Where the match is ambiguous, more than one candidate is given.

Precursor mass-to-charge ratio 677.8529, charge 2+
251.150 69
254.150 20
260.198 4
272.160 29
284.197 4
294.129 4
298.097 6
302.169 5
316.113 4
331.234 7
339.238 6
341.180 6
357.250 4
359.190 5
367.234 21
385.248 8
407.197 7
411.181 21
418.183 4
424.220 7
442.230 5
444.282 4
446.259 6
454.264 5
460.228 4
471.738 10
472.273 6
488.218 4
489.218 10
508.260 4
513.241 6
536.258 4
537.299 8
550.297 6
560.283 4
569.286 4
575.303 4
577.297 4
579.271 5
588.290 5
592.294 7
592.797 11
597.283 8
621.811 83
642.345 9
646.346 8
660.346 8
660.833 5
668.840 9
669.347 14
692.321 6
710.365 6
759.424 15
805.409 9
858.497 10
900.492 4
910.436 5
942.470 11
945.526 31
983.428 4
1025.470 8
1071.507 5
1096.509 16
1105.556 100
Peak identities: precursor-NH3++ = 669.35; y10++ = 592.80; y8 = 942.47; y8++ = 471.74; y7 = 805.41; precursor-H2O++ = 668.84; y6 = 692.32; b5 = 550.30; y9 = 1071.51; y5 = 577.30; b3 = 284.20; y9++ = 536.26
Proposed sequence: GLLEHLDQSNTK
Confidence: 0.90
Alternative assignments: n/a
Modifications: none
Elemental formula: C57H95N17O21
Intensity explained: 13%
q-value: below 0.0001
From protein: Desaturase (MXAN_2696, Q1D8W0)
Residues: 328-339
Residues the ladder does not order: G1-L2, Q8-K12

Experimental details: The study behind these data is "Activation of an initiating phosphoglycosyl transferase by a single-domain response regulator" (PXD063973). The sample derives from Myxococcus xanthus DK 1622. Protein cleavage by trypsin. Peptides were fragmented with HCD and the spectra were recorded on Orbitrap Exploris 480.